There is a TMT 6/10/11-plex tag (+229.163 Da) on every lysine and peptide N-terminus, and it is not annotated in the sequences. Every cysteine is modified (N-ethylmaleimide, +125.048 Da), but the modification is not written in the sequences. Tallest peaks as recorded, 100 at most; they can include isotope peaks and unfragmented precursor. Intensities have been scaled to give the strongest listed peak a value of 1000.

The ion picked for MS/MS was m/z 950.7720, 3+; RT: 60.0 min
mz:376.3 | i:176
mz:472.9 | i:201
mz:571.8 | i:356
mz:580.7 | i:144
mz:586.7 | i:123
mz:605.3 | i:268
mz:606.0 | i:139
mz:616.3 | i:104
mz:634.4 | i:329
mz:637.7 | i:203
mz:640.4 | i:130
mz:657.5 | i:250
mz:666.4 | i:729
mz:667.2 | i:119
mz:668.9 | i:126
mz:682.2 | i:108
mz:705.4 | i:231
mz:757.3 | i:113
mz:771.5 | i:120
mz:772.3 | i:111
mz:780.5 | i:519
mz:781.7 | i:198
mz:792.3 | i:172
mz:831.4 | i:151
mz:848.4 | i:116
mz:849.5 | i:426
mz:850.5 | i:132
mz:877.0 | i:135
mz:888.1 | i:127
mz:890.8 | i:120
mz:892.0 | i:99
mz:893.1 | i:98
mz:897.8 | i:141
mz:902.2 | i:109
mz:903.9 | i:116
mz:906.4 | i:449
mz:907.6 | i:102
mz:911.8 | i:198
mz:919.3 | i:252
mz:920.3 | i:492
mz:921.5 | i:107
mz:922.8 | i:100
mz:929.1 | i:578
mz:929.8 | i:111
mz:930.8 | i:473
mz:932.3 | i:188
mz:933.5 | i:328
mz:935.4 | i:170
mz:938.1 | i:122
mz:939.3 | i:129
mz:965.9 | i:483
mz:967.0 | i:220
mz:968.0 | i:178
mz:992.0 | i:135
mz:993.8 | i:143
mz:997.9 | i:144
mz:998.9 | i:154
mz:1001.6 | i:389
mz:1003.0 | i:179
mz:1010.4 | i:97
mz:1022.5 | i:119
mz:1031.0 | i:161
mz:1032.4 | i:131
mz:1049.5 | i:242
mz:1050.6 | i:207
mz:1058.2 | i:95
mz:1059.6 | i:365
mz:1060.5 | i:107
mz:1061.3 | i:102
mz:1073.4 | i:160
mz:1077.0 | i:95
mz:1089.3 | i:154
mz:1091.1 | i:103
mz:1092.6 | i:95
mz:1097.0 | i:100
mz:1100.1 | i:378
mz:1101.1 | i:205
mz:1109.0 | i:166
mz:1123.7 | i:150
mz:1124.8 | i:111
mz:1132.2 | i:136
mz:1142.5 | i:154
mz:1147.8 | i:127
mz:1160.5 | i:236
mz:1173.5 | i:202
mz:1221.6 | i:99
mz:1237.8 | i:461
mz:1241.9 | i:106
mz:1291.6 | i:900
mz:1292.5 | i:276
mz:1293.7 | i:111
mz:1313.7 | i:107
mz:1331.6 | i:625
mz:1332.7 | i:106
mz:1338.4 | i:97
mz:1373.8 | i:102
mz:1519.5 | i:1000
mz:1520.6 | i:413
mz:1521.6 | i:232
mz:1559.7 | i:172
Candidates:
1. EMDPEIDTMCPGQEAGSAEEK [very high, 99%]
Molecular formula: C112[13C]8H190N26[15N]2O45S3
Precursor error: +4.6 ppm
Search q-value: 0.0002
Protein match: Inositol 1,4,5-trisphosphate-gated calcium channel ITPR2 (Itpr2, Q9Z329)
Location: 1884-1904
Protein's organism: Mus musculus
Peak assignments: 1519.5: b10; 1291.6: b9; 666.4: y11++; 1331.6: y11; 780.5: y12++; 920.3: y7; 965.9: b14++; 1237.8: b20++; 849.5: y6; 1520.6: b10 isotope; 1001.6: b15++; 1100.1: b18-H2O++; 634.4: y3; 1292.5: b9 isotope; 605.3: b3; 1049.5: y8; 1160.5: b8; 705.4: y4; 1173.5: b19++; 376.3: y1; 1559.7: y12; 792.3: y5; 1109.0: b18++; 1073.4: b17++; 1142.5: b8-H2O; 831.4: b5; 1123.7: y18++; 850.5: y6 isotope; 1332.7: y11 isotope; 616.3: y3-H2O; 1010.4: y16++

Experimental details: The sample originates from Mus musculus. Digested with trypsin. The measurements used LTQ Orbitrap Velos as the mass spectrometer and CID for fragmentation. Expect fragment mass errors of up to 0.5 m/z.